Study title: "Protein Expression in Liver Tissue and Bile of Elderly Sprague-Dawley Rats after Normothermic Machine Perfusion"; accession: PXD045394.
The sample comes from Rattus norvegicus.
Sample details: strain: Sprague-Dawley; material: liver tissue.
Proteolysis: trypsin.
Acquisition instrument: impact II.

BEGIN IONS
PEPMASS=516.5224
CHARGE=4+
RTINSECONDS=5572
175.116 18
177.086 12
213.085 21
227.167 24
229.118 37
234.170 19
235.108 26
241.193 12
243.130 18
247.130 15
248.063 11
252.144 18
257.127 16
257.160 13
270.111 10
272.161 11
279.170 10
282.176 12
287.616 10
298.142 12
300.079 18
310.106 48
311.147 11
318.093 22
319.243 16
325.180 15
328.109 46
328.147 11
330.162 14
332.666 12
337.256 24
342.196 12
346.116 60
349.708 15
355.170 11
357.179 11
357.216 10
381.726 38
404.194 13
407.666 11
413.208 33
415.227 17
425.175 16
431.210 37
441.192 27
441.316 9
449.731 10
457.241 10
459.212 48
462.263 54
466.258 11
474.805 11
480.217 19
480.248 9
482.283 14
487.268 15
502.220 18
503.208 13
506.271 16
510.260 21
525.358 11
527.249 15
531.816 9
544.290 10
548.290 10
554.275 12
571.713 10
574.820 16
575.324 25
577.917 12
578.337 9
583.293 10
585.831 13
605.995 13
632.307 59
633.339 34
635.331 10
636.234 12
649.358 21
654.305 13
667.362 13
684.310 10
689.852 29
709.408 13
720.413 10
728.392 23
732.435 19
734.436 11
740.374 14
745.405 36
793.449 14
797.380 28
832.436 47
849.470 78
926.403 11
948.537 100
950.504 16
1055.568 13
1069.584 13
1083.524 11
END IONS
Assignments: 175.12 = y1, 213.09 = b2-H2O, 243.13 = y4-NH3++, 318.09 = internal DDS, 325.18 = y5++, 328.11 = b3-H2O, 381.73 = y6++, 431.21 = a4, 441.19 = b4-H2O, 459.21 = b4, 466.26 = y8-NH3++, 554.28 = b5-H2O, 574.82 = y10++, 649.36 = y5, 667.36 = b6-H2O, 689.85 = y12++, 745.41 = y6-NH3, 832.44 = y7-NH3, 849.47 = y7, 948.54 = y8
Possible identities:
- ETDLLLDDSLVSLFGNRR [90%]
Modified residues: none
Calculated monoisotopic mass: 2062.0695 Da
Bonds covered: 8 of 17
Species: Rattus norvegicus
Precursor neutral mass: 2062.060 Da